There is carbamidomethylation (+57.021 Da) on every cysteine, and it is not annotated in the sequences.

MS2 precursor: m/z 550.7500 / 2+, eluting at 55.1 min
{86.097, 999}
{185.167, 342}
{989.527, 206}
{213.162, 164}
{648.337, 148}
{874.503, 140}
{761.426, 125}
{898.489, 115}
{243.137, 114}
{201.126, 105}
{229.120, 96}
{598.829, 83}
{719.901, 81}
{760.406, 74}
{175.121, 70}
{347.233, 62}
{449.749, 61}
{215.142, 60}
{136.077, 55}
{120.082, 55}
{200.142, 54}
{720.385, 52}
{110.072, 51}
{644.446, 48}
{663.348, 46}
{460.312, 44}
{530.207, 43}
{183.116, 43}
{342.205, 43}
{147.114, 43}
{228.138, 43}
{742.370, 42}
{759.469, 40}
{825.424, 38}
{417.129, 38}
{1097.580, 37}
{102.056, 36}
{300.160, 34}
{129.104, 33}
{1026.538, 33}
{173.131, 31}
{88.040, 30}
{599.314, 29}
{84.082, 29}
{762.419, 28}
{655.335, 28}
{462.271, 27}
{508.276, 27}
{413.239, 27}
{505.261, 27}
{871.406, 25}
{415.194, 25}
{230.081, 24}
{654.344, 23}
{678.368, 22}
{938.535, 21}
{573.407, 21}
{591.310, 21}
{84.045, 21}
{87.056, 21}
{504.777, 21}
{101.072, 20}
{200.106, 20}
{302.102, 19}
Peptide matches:
* NDESFWFR (0.70)
Matched peaks:
175.12: y1
120.08: imm F
742.37: y5
102.06: imm E
88.04: imm D
655.34: y4
508.28: y3
871.41: y6
230.08: b2
84.05: imm E-H2O
87.06: a1

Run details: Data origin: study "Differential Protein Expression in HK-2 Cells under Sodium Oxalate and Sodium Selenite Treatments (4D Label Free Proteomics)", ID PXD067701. The sample material stems from Homo sapiens. Experimental condition: strain: HK-2; material: cells. Proteins were cut into peptides with trypsin. Recorded with HCD fragmentation (instrument: Q Exactive).